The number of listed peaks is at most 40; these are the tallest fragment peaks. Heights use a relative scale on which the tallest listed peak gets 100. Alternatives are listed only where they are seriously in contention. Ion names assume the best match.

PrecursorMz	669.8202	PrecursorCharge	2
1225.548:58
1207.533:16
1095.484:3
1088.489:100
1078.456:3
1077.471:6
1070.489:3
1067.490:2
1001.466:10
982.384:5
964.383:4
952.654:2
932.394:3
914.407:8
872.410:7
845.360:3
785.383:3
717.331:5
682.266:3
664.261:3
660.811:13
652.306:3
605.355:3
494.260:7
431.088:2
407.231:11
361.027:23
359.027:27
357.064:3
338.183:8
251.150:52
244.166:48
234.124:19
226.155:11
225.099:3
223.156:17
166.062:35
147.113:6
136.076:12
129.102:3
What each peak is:
  1088.489 y9
  1225.548 y10
  251.150 b2
  244.166 y2
  223.156 a2
  1207.533 y10-H2O
  660.811 precursor-H2O^2
  136.076 immonium Y
  407.231 y3
  226.155 y2-H2O
  1001.466 y8
  338.183 b3
  914.407 b8-H2O
  872.410 y7
  494.260 y4
  147.113 y1
  1077.471 b9-H2O
  129.102 y1-H2O
  1078.456 b9-NH3
  225.099 int. HS
  785.383 y6
  1095.484 b9
  1070.489 y9-H2O
Proposed peptides:
- IHSESYQSYPK | 0.99
From protein: Talin-1 isoform X1 (LOC113499982, A0A7E5W6Y1) | Observed mass: 1337.626 Da

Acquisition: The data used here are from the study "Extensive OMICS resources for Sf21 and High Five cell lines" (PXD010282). The study covers Spodoptera frugiperda and Trichoplusia ni. Sample details: strain: High Five; material: cells; extract: tryptic peptides, high pH reversed-phase prefractionated; method: MaxQuant Andromeda peak list, HCD FTMS. Enzyme: trypsin. Where isotope peaks gave a fragment's charge, it was converted to its singly charged m/z.